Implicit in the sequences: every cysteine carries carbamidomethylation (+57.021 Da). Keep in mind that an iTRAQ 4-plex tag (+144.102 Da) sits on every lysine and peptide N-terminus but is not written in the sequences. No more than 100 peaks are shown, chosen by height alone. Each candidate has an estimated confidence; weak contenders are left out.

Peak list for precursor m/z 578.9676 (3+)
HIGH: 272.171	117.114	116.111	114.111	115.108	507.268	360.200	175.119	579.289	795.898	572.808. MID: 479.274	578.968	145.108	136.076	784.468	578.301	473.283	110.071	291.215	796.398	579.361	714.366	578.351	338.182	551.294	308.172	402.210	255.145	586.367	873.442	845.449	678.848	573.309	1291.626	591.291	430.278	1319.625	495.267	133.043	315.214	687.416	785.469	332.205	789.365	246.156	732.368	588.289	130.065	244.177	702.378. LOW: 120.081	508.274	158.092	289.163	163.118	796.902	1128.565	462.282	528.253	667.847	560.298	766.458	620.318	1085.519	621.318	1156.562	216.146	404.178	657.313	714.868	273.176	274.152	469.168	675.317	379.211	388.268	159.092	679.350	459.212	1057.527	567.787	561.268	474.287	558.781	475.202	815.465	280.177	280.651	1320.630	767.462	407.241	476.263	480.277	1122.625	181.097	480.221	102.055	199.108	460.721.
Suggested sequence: none found

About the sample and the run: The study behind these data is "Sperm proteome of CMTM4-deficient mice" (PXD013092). Source organism: Mus musculus. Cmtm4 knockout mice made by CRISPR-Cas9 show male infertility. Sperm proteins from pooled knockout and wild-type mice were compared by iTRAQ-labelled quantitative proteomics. Sample details: material: sperm; itraq mix: Cmtm4 knockout and wild type. The enzyme used for digestion was trypsin. Mass spectrometer used: Q Exactive.